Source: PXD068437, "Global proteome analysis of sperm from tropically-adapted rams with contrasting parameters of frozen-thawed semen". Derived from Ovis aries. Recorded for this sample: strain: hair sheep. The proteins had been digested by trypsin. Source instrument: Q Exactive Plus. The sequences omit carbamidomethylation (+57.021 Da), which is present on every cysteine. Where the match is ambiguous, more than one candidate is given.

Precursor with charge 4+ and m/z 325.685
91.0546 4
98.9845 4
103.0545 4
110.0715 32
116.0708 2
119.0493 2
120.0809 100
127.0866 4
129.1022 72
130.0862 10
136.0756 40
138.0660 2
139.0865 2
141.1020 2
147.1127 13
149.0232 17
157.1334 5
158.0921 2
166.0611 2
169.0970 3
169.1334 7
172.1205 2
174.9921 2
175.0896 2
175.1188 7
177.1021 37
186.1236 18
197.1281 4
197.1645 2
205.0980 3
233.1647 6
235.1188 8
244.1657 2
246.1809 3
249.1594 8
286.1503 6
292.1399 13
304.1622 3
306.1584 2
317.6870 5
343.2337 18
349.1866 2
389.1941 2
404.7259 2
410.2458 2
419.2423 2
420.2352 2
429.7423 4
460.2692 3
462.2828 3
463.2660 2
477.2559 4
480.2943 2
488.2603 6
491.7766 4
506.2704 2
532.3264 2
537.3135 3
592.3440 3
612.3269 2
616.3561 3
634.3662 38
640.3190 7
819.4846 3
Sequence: GFIYGKPGHPVK
Est. probability: 99%
Modified residues: none | Explained intensity: 78% | Bonds covered: 9 of 11 | Residues whose order the peaks leave open: G1-F2, G5-K6
Peak annotations: 110.07 is imm(H) | 120.08 is imm(F) | 129.10 is y1-H2O | 130.09 is y1-NH3 | 136.08 is imm(Y) | 147.11 is y1 | 169.13 is int(PV-CO) | 172.12 is y3^2 | 177.10 is a2 | 186.12 is int(GK) | 197.13 is int(PV) | 205.10 is b2 | 235.12 is int(HP) | 246.18 is y2 | 292.14 is int(PGH) | 317.69 is y6^2 | 343.23 is y3 | 349.19 is int(YGK) | 389.19 is int(PGHP) | 410.25 is y8^2 | 420.24 is int(KPGH) | 462.28 is y4-H2O | 463.27 is y4-NH3 | 480.29 is y4 | 488.26 is int(PGHPV) | 491.78 is y9^2 | 537.31 is y5 | 634.37 is y6 | 819.48 is y8